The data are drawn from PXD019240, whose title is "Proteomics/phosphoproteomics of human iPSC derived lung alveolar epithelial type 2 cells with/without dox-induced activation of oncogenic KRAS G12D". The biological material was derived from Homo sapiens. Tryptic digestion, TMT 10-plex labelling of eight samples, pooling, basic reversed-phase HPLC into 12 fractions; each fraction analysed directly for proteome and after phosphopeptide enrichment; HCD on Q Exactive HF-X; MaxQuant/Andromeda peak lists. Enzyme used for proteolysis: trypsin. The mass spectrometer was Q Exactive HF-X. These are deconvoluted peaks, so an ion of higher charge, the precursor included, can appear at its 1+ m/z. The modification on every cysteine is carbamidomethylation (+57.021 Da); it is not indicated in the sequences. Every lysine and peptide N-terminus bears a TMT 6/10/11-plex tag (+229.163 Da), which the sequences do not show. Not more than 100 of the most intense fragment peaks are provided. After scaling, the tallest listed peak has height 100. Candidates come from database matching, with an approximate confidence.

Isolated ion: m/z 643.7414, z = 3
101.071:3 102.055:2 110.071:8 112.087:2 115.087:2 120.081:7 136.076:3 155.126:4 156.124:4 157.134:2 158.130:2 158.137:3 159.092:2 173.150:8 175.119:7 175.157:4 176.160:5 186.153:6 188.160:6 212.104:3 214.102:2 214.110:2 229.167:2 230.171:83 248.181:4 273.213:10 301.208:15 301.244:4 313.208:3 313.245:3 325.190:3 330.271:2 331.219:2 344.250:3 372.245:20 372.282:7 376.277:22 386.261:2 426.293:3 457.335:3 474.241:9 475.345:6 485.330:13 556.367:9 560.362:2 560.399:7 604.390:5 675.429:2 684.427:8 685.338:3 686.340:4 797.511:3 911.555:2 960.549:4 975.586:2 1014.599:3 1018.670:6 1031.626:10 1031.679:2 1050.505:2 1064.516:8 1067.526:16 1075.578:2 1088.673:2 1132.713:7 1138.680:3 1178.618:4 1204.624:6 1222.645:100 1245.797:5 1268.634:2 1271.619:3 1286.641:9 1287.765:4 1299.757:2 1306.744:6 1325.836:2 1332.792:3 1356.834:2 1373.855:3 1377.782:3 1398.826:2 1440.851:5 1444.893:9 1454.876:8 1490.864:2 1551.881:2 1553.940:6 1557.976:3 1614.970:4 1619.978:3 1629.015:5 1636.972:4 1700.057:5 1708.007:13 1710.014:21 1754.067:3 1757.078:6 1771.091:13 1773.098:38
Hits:
1. AAIAQLNGKEVK: 99%
Elemental formula: C78[13C]12H156N19[15N]3O23
Calculated monoisotopic mass: 1928.2027 Da
Precursor error: -0.2 ppm
Matched intensity: 36%
Bonds covered: 10 of 11
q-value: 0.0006
Source protein: RNA-binding protein 14 (RBM14, Q96PK6)
Organism: Homo sapiens
Observed mass: 1928.202 Da
Fragment matches: 376.28 = y1, 475.35 = y2, 604.39 = y3, 1018.67 = y5, 1132.71 = y6, 1245.80 = y7, 1373.86 = y8, 1444.89 = y9, 1557.98 = y10, 1629.02 = y11, 301.21 = b1, 372.25 = b2, 485.33 = b3, 556.37 = b4, 684.43 = b5, 797.51 = b6, 911.56 = b7, 1325.84 = b9, 1454.88 = b10, 1553.94 = b11, 1356.83 = y8-NH3, 273.21 = a1, 344.25 = a2, 457.34 = a3, 101.07 = imm(Q), 102.06 = imm(E), 230.17 = cleaved tag